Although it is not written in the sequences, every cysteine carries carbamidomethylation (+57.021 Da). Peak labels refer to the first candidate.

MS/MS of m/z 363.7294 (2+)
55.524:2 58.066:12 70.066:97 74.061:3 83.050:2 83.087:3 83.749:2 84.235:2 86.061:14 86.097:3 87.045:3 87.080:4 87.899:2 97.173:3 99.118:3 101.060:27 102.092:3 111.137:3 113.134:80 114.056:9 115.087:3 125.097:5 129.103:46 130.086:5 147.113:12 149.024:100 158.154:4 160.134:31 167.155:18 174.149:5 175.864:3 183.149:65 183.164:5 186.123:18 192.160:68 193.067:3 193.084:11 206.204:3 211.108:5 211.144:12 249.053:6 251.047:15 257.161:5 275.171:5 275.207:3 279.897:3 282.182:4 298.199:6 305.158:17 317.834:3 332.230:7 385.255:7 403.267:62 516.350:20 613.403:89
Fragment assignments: [(70.066, "imm(P)"), (86.061, "a1"), (86.097, "imm(L/I)"), (114.056, "b1"), (129.103, "y1-18"), (130.086, "y1-17"), (147.113, "y1"), (211.108, "b2"), (257.161, "internal-AGK"), (275.207, "y2"), (282.182, "internal-PIA"), (332.230, "y3"), (385.255, "y4-18"), (403.267, "y4"), (516.350, "y5"), (613.403, "y6")]
ID: [+42.0106]-APIAGKK (near certain)
Chemical formula: C33H59N9O9
Theoretical neutral mass: 725.4436 Da
Explained intensity: 41%
Cleavages seen: 6 of 6
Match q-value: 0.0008
Observed mass: 725.444 Da
Order not fixed by the main ion series: none

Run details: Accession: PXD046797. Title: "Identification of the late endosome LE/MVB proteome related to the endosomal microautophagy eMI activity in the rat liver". The sample derives from Rattus norvegicus. Recorded for this sample: material: liver subcellular fraction; extract: co-immunoprecipitation. Digestion enzyme: trypsin.